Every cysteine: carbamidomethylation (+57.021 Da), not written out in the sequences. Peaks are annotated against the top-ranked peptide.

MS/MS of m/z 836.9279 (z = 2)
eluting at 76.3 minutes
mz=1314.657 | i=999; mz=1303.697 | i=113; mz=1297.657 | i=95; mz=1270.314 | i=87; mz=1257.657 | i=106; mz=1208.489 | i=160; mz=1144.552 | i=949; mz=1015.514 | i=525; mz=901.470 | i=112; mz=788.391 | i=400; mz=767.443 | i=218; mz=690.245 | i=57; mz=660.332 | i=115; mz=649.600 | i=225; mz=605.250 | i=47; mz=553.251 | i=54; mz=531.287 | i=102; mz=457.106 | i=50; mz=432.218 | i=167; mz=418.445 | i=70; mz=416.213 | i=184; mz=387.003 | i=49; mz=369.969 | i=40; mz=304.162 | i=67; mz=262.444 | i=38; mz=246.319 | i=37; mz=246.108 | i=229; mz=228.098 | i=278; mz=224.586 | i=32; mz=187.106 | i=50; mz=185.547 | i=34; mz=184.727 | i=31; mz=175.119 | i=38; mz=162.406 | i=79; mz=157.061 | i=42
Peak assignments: [(157.061, "b2-H2O+"), (175.119, "y1+"), (228.098, "b3-H2O+"), (246.108, "b3+"), (304.162, "y2+"), (416.213, "b5+"), (432.218, "y3+"), (531.287, "y4+"), (660.332, "y5+"), (788.391, "y6+"), (901.470, "y7+"), (1015.514, "y8+"), (1144.552, "y9+"), (1314.657, "y11+")]
Hits:
  SSAIGIENIQEVQER (confidence 99%)
Modified residues: none; Precursor error: -0.9 ppm; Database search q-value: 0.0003

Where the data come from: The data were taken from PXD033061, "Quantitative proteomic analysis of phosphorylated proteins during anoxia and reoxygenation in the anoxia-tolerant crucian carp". The sample was sourced from Carassius carassius. Conditions of this sample: material: brain; extract: phosphopeptides (TiO2 enrichment). Digest: trypsin. The spectra were recorded on Q Exactive.